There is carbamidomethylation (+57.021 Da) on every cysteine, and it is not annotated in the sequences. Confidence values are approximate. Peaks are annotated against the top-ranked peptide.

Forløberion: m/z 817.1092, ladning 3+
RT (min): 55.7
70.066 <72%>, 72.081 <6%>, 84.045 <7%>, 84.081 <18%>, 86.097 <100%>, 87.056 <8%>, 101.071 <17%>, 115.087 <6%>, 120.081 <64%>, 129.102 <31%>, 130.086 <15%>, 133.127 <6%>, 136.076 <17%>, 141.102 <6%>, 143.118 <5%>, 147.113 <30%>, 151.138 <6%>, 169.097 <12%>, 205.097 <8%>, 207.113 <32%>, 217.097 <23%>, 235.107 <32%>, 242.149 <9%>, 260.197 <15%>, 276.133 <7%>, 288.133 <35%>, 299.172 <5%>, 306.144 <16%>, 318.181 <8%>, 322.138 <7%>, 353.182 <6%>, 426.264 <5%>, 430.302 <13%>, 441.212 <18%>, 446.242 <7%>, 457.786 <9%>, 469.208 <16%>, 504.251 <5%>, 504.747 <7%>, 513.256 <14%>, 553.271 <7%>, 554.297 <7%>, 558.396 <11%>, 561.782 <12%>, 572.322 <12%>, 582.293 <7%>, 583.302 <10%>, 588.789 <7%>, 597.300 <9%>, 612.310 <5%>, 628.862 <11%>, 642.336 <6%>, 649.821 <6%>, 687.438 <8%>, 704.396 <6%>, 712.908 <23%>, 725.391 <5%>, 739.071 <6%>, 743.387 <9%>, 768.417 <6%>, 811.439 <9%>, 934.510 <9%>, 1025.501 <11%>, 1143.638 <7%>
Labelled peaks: 147.113 (y1 +K), 260.197 (y2 +L), 430.302 (y4 +GL), 558.396 (y5 +K), 687.438 (y6 +E), 457.786 (y8(2+) +NL), 1143.638 (y10 +ND), 572.322 (y10(2+)), 628.862 (y11(2+) +L), 712.908 (y13(2+) +PA), 934.510 (y17(2+)), 739.071 (y20(3+) +AYI), 235.107 (b2 +FS), 306.144 (b3 +A), 469.208 (b4 +Y), 582.293 (b5 +I), 1025.501 (b9), 513.256 (b9(2+)), 561.782 (b10(2+) +P), 597.300 (b11(2+) +A), 129.102 (y1-H2O), 130.086 (y1-NH3), 704.396 (y13-NH3(2+)), 217.097 (b2-H2O), 288.133 (b3-H2O), 504.251 (b9-H2O(2+)), 504.747 (b9-NH3(2+)), 553.271 (b10-NH3(2+)), 588.789 (b11-NH3(2+)), 207.113 (a2), 441.212 (a4), 554.297 (a5), 141.102 (internal-PA-CO), 169.097 (internal-PA), 299.172 (internal-ALN), 322.138 (internal-SAY), 70.066 (imm P), 84.045 (imm E-H2O), 84.081 (imm K-NH3), 86.097 (imm L/I), 87.056 (imm N), 120.081 (imm F), 136.076 (imm Y)
ID: FSAYIKNSNPALNDNLEKGLLK [near certain, 99%]
Formula: C110H177N29O34
Mass error: +1.8 ppm
From protein: Chloride intracellular channel protein 1 (CLIC1, O00299)
Residues: 114-135
Measured neutral mass: 2448.306 Da
Residues the ladder does not order: F1-S2, K6-N9, N13-D14, N15-L16, G19-L20

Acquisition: Taxon: Homo sapiens. SILAC-labelled U2OS cells treated with proteasome inhibitor or control; subcellular fractionation (cytosol, nucleus, membrane, cytoskeleton, total lysate); protein/peptide fractionation; trypsin digestion; LC-MS/MS on Q Exactive. Sample details: strain: U2OS; material: cells; method: SILAC labelling, Q Exactive. The enzyme used for digestion was trypsin. The method of fragmentation was HCD.